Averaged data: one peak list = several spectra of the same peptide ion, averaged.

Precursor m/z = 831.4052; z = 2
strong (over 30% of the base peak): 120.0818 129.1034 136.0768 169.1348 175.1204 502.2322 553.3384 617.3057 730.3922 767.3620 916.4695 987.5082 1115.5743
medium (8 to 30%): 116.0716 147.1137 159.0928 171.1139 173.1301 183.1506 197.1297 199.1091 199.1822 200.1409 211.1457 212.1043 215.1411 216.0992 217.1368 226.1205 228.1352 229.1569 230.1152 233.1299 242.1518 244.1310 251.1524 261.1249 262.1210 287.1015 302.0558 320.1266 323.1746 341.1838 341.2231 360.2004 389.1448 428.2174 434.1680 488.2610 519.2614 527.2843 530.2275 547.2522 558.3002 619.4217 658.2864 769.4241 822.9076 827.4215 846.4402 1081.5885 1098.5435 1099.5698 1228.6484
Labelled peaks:
- 120.0818: imm F
- 159.0928: imm W
- 175.1204: y1
- 200.1409: int(NL-CO)
- 228.1352: int(NL)
- 242.1518: int(LQ)
- 287.1015: int(GDN)
- 320.1266: b3
- 360.2004: y3
- 434.1680: b4
- 488.2610: y4
- 519.2614: a5
- 530.2275: b5-NH3
- 547.2522: b5
- 617.3057: y5
- 658.2864: b6-NH3
- 730.3922: y6
- 822.9076: precursor-NH3^2
- 916.4695: y7
- 987.5082: y8
- 1098.5435: y9-NH3
- 1115.5743: y9
- 1228.6484: y10
Leading candidate: FGDNLQAWLEQNAR, 99%
Calculated mass: 1660.7958 Da | Bonds covered: 10 of 13 | Organism: Escherichia coli | Residues whose order the peaks leave open: F1-D3, N12-A13

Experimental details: Sample origin: Escherichia coli. Fragmentation used: HCD.